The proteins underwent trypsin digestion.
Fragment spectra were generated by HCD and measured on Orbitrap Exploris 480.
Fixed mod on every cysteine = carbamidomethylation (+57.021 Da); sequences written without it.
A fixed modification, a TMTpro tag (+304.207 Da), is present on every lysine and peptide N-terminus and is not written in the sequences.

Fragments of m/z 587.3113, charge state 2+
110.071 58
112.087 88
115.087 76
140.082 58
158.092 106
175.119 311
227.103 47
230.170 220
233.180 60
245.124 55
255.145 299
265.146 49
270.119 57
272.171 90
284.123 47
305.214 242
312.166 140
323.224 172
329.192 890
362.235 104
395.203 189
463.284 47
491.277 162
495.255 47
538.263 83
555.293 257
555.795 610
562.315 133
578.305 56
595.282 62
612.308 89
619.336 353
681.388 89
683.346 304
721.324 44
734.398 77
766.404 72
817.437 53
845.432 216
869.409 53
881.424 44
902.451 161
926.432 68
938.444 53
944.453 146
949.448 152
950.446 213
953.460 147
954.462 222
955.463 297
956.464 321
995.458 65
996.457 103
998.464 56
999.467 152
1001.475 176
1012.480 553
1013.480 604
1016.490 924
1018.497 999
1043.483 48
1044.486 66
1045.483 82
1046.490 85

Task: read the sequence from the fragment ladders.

The neutral mass calculated from the precursor m/z 587.3113 and charge 2+ is 1172.608 Da.

Series: y; read from: C-terminus; start: water plus a proton (19.018):
y1 175.119: +156.101 = R
y2 272.171: +97.052 = P
y3 329.192: +57.021 = G
y5 555.293: +226.101 = a gap, perhaps E + P
y6 612.308: +57.015 = G
y7 683.346: +71.038 = A
Last y -> MH+ (whole peptide): 490.27 = a gap, perhaps W, or A + D, or E + G, after taking off the terminal +304.21

Here is the b series, read from the N-terminus and starting from a proton (1.007):
b1 362.235: +361.228 = G with the terminal +304.21
b2 491.277: +129.042 = E
b3 562.315: +71.038 = A
b4 619.336: +57.021 = G
b6 845.432: +226.096 = a gap, perhaps E + P
b7 902.451: +57.019 = G
MH+ less water exceeds the last b ion by 253.15, corresponding to a gap, perhaps P + R

Reading, N- to C-terminus: GEAG(226.096 Da)GPR (unresolved stretches are given as masses).

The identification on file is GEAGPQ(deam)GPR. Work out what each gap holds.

PQ(deam) weighs 226.095, for the gap of 226.096.
Total: 1172.611 Da calculated, 1172.608 Da from the precursor.

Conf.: confident
Labelled peaks:
112.087 → imm R-NH3
158.092 → y1-NH3
175.119 → y1
255.145 → y2-NH3
272.171 → y2
284.123 → int(GPQ(deam))
305.214 → cleaved tag
312.166 → y3-NH3
329.192 → y3
362.235 → b1
463.284 → a2
491.277 → b2
538.263 → y5-NH3
555.293 → y5
562.315 → b3
578.305 → precursor-H2O(2+)
595.282 → y6-NH3
612.308 → y6
619.336 → b4
683.346 → y7
817.437 → a6
845.432 → b6
902.451 → b7